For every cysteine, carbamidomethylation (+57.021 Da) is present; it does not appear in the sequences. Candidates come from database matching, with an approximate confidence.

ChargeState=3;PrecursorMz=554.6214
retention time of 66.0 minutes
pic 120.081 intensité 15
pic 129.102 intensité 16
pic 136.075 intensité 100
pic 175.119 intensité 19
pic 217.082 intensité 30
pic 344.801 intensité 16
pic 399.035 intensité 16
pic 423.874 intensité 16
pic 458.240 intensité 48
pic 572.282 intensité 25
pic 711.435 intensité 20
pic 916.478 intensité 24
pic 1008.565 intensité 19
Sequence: GGLKLELYTDNPEGR
Posterior probability: 0.90
Also possible: -
Mods: none
Chemical formula: C72H116N20O25
Mass error: +0.2 ppm
Matched intensity: 66%
Cleavages seen: 4 of 14
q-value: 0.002
Protein match: Ribosome maturation factor RimM (rimM, A0ACD4B1K8)
Residues: 32-46
Precursor neutral mass: 1660.842 Da
Peak labels: 136.075 (Imm-Y), 175.119 (y1), 217.082 (int TD), 458.240 (y4), 572.282 (y5), 711.435 (b7)

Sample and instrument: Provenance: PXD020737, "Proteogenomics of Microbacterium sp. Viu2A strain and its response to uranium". Sample: Microbacterium sp. The digesting enzyme was trypsin. MS instrument: Q Exactive HF.